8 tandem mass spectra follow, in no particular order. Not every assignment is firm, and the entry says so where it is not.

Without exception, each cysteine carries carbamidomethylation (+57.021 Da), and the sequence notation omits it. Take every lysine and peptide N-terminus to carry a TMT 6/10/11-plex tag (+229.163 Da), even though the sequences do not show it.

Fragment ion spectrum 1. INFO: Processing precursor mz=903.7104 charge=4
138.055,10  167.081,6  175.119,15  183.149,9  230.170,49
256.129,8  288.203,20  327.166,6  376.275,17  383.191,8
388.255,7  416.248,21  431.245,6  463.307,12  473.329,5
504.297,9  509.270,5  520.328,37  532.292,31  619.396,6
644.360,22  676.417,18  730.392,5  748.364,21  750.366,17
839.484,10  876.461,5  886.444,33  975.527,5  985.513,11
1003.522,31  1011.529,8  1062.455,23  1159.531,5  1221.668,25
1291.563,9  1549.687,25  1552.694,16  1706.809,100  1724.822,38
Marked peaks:
| m/z | ion |
|---|---|
| 376.28 | y(1) |
| 463.31 | y(2) |
| 520.33 | y(3) |
| 619.40 | y(4) |
| 676.42 | y(5) |
| 839.48 | y(6) |
| 1011.53 | y(8) |
| 1221.67 | y(10) |
| 431.25 | b(2) |
| 532.29 | b(3) |
| 730.39 | b(5) |
| 1003.52 | b(8) |
| 1706.81 | b(15) |
| 886.44 | b(7)-18 |
| 985.51 | b(8)-18 |
| 504.30 | a(3) |
| 975.53 | a(8) |
| 256.13 | int PSA |
| 327.17 | int PSAA |
| 383.19 | int PLGD |
| 230.17 | cleaved tag |
Match: SNTPTSSVPSAAVT[+79.9663]PLNESLQPLGDYGVGSK [45%]; alternatively SNTPTSSVPS[+79.9663]AAVTPLNESLQPLGDYGVGSK [30%]; alternatively SNTPTSSVPSAAVTPLNES[+79.9663]LQPLGDYGVGSK [10%]

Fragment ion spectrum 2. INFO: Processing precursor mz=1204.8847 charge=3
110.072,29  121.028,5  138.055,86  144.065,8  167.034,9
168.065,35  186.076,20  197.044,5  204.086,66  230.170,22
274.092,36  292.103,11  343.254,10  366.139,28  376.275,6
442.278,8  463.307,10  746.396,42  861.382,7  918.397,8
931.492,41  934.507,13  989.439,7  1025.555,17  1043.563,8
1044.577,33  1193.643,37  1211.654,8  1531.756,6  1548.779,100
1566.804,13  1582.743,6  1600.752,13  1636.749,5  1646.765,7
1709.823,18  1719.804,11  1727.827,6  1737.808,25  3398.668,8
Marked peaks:
| m/z | ion |
|---|---|
| 746.40 | y(6) |
| 1646.77 | y(14) |
| 343.25 | b(1) |
| 931.49 | b(7) |
| 1044.58 | b(8) |
| 1025.56 | y(9)-98 |
| 1193.64 | y(11)-98 |
| 1548.78 | y(14)-98 |
| 918.40 | b(15)-18^2 |
| 110.07 | imm. H |
| 230.17 | cleaved tag |
Match: LLGSSEDLSS[+79.9663]DSESHLPEEPAPLS[+79.9663]PQQAFR [25%]; alternatively LLGSSEDLS[+79.9663]SDSESHLPEEPAPLS[+79.9663]PQQAFR [20%]; alternatively LLGSSEDLSSDS[+79.9663]ESHLPEEPAPLS[+79.9663]PQQAFR [20%]; alternatively LLGSSEDLSSDSES[+79.9663]HLPEEPAPLS[+79.9663]PQQAFR [15%]

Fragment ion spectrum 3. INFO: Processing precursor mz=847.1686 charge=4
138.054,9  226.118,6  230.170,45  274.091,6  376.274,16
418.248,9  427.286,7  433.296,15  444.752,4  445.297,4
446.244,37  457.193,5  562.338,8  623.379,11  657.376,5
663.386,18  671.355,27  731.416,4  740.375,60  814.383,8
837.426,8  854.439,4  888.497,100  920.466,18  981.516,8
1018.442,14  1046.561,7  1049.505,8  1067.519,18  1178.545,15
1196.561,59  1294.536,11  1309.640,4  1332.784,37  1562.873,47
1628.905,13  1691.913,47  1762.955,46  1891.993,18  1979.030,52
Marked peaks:
| m/z | ion |
|---|---|
| 376.27 | y(1) |
| 433.30 | y(2) |
| 562.34 | y(3) |
| 663.39 | y(4) |
| 888.50 | y(6) |
| 444.75 | y(6)^2 |
| 623.38 | y(7)^2 |
| 1332.78 | y(8) |
| 731.42 | y(9)^2 |
| 1562.87 | y(10) |
| 1691.91 | y(11) |
| 1762.96 | y(12) |
| 1891.99 | y(13) |
| 1979.03 | y(14) |
| 1046.56 | y(15)^2 |
| 446.24 | b(2) |
| 671.36 | b(4) |
| 1294.54 | b(9) |
| 740.38 | b(5)-98 |
| 837.43 | b(6)-98 |
| 1018.44 | b(7)-18 |
| 1067.52 | b(8)-98 |
| 1196.56 | b(9)-98 |
| 1309.64 | b(10)-98 |
| 418.25 | a(2) |
| 226.12 | int PQ |
| 427.29 | int SK-18 |
| 445.30 | int SK |
| 457.19 | int PTEE |
| 230.17 | cleaved tag |
Match: SEPQS[+79.9663]PTEELSEAETESKPQTEGK [99%]
PTMs: phosphorylation on S5
Calculated monoisotopic mass: 3384.6430 Da
Stretches of unproven order: S1-E2, P3-Q4, S5-E9, P19-Q20

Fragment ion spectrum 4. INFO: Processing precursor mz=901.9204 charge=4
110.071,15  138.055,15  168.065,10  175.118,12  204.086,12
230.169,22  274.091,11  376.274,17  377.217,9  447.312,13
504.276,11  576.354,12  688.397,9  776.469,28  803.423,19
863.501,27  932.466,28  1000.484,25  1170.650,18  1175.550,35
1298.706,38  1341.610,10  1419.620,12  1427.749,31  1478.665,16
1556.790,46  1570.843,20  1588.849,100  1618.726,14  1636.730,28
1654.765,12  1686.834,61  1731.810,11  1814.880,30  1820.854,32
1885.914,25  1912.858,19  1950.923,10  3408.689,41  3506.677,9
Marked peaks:
| m/z | ion |
|---|---|
| 376.27 | y(1) |
| 447.31 | y(2) |
| 576.35 | y(3) |
| 776.47 | y(5) |
| 863.50 | y(6) |
| 1686.83 | y(13) |
| 1588.85 | y(13)-98 |
| 1000.48 | b(8)-98 |
| 1341.61 | b(11)-98 |
| 1478.67 | b(12)-98 |
| 1636.73 | b(14)-98 |
| 1820.85 | b(16)-98 |
| 110.07 | imm. H |
| 230.17 | cleaved tag |
Match: QEASTGQS[+79.9663]PEDHASLAPPLS[+79.9663]PDHSSLEAK [50%]; alternatively QEAS[+79.9663]TGQSPEDHASLAPPLS[+79.9663]PDHSSLEAK [20%]; alternatively QEAST[+79.9663]GQSPEDHASLAPPLS[+79.9663]PDHSSLEAK [10%]

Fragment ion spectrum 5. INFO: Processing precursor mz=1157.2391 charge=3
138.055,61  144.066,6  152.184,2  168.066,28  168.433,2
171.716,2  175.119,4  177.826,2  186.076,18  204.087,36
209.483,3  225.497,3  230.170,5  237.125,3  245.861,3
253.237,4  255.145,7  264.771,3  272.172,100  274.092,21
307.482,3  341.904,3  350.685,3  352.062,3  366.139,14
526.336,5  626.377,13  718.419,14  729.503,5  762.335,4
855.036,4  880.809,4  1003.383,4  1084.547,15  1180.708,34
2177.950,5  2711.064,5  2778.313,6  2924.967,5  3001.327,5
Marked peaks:
| m/z | ion |
|---|---|
| 175.12 | y(1) |
| 272.17 | y(2) |
| 1084.55 | y(10) |
| 729.50 | b(3) |
| 526.34 | b(7)^2 |
| 1180.71 | b(8) |
| 626.38 | b(9)^2 |
| 718.42 | b(11)^2 |
| 255.15 | y(2)-17 |
| 230.17 | cleaved tag |
Match: AAKPGPAEAPSPTASPSGDAS[+79.9663]PPATAPYDPR [60%]; alternatively AAKPGPAEAPSPTAS[+79.9663]PSGDASPPATAPYDPR [20%]; alternatively AAKPGPAEAPSPTASPS[+79.9663]GDASPPATAPYDPR [5%]

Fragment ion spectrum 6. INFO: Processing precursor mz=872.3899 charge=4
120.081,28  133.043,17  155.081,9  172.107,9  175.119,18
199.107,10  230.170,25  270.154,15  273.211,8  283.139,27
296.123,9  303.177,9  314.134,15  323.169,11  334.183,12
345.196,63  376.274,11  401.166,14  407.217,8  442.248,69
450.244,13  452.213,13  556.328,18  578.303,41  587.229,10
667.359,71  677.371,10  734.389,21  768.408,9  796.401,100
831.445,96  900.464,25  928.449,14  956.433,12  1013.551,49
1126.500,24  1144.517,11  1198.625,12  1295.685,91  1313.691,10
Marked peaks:
| m/z | ion |
|---|---|
| 175.12 | y(1) |
| 303.18 | y(2) |
| 450.24 | y(3) |
| 578.30 | y(4) |
| 677.37 | y(5) |
| 734.39 | y(6) |
| 831.45 | y(7) |
| 345.20 | b(1) |
| 442.25 | b(2) |
| 667.36 | b(4) |
| 796.40 | b(5) |
| 956.43 | b(6) |
| 1144.52 | b(8) |
| 900.46 | y(8)-98 |
| 1013.55 | y(9)-98 |
| 1198.63 | y(11)-98 |
| 1295.69 | y(12)-98 |
| 1126.50 | b(8)-18 |
| 768.41 | a(5) |
| 155.08 | int PG |
| 199.11 | int PT |
| 283.14 | int PGQ |
| 296.12 | int PTD-18 |
| 314.13 | int PTD |
| 323.17 | int PPQ |
| 401.17 | int SPTD |
| 452.21 | int PPQE |
| 587.23 | int PTDSGE |
| 120.08 | imm. F |
| 133.04 | imm. C(cam) |
| 230.17 | cleaved tag |
Match: DPPQECSTFSPTDSGEEPGQLS[+79.9663]PGVQFQR [99%]
PTMs: phosphorylation on S22
Calculated monoisotopic mass: 3485.5285 Da
Stretches of unproven order: P3-Q4, S7-T8, F9-S22

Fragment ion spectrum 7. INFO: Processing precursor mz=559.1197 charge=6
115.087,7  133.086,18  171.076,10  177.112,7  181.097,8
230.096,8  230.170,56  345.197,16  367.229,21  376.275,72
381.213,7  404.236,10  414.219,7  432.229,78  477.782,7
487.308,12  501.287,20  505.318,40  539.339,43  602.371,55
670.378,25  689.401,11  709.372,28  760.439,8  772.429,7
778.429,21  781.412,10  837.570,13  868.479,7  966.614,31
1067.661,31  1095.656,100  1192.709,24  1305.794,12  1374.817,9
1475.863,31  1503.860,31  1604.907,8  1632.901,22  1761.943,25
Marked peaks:
| m/z | ion |
|---|---|
| 376.28 | y(1) |
| 505.32 | y(2) |
| 602.37 | y(3) |
| 689.40 | y(4) |
| 760.44 | y(5) |
| 367.23 | b(1) |
| 837.57 | b(3) |
| 966.61 | b(4) |
| 1095.66 | b(5) |
| 1192.71 | b(6) |
| 1305.79 | b(7) |
| 487.31 | y(2)-18 |
| 1374.82 | b(8)-98 |
| 1503.86 | b(9)-98 |
| 1632.90 | b(10)-98 |
| 1761.94 | b(11)-98 |
| 1067.66 | a(5) |
| 230.17 | cleaved tag |
Match: HIKEEPLS[+79.9663]EEEPCTSTAIASPEK [85%]; alternatively HIKEEPLSEEEPCTS[+79.9663]TAIASPEK [5%]
PTMs: phosphorylation on S8
Calculated monoisotopic mass: 3348.6769 Da
Stretches of unproven order: I2-K3, S8-I18

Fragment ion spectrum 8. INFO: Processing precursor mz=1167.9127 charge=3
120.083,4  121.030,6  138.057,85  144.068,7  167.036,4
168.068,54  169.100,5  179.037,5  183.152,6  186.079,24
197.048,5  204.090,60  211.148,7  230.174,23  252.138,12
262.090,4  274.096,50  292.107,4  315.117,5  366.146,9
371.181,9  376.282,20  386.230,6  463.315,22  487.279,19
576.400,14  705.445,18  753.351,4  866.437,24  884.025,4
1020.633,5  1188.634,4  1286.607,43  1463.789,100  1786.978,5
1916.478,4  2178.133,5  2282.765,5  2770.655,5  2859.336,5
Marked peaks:
| m/z | ion |
|---|---|
| 376.28 | y(1) |
| 463.32 | y(2) |
| 576.40 | y(3) |
| 705.45 | y(4) |
| 1020.63 | y(7) |
| 1463.79 | y(11) |
| 753.35 | b(5) |
| 866.44 | b(6) |
| 1286.61 | b(10) |
| 386.23 | b(2)-18 |
| 487.28 | b(3)-98 |
| 1188.63 | b(10)-98 |
| 169.10 | int PA |
| 183.15 | int PI-28 |
| 211.15 | int PI |
| 262.09 | int TC |
| 315.12 | int PGC |
| 371.18 | int CPI |
| 120.08 | imm. F |
| 230.17 | cleaved tag |
Match: SST[+79.9663]PAIFASDPATCPIIPGCETTIEISK [45%]; alternatively SS[+79.9663]TPAIFASDPATCPIIPGCETTIEISK [25%]; alternatively S[+79.9663]STPAIFASDPATCPIIPGCETTIEISK [15%]

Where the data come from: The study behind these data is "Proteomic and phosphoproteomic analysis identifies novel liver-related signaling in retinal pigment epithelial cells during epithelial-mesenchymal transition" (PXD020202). Derived from Homo sapiens. The peptides result from digestion with trypsin. For these measurements the instrument was Q Exactive. Processing: isotope clusters collapsed and converted to charge 1; other peaks left as measured.